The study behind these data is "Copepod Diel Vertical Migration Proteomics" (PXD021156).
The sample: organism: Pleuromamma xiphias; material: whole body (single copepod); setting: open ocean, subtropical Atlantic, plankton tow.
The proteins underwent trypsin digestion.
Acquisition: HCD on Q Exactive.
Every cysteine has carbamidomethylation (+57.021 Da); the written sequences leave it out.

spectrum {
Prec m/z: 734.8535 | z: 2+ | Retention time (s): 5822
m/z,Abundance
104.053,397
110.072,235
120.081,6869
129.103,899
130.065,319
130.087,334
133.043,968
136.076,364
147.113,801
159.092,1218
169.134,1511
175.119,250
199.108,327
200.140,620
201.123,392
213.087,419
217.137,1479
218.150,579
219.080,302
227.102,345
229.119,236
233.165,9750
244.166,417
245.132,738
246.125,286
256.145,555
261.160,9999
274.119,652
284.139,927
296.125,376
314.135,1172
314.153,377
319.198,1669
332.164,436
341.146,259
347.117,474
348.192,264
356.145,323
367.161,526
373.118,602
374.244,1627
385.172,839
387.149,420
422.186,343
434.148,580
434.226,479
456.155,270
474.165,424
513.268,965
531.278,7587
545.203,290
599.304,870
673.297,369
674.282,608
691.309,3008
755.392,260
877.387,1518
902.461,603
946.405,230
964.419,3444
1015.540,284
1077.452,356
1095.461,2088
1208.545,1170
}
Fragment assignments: y1+ +K = 147.113, y2+ +A = 218.150, y3+ +T = 319.198, y4+ +D = 434.226, y5+ +P = 531.278, y6+ +C = 691.309, y7+ +W = 877.387, y8+ +S = 964.419, y9+ +M = 1095.461, y10+ +L = 1208.545, b2+ +LF = 261.160, b3+ +L = 374.244, y1-H2O+ = 129.103, y1-NH3+ = 130.087, y2-H2O+ = 200.140, y2-NH3+ = 201.123, y5-H2O+ = 513.268, y6-H2O+ = 673.297, y6-NH3+ = 674.282, y8-H2O+ = 946.405, y9-H2O+ = 1077.452, a2+ = 233.165, PD internal = 213.087, LM-CO internal = 217.137, MS internal = 219.080, LM internal = 245.132, SW-CO internal = 246.125, SW internal = 274.119, PDT-H2O internal = 296.125, PDT internal = 314.135, LMS-H2O internal = 314.153, LMS internal = 332.164, WC internal = 347.117, CPD internal = 373.118, PDTA internal = 385.172, SWC internal = 434.148, CPDT internal = 474.165, imm(M) = 104.053, imm(F) = 120.081, imm(C(cam)) = 133.043, imm(W) = 159.092
Peptide call: LFLMSWCPDTAK
Estimated probability: 0.99
Runners-up: none close
PTMs: only the fixed ones
Elemental formula: C67H101N15O18S2
Calculated monoisotopic mass: 1467.6890 Da
Error: +2.3 ppm
Share of listed intensity explained: 87%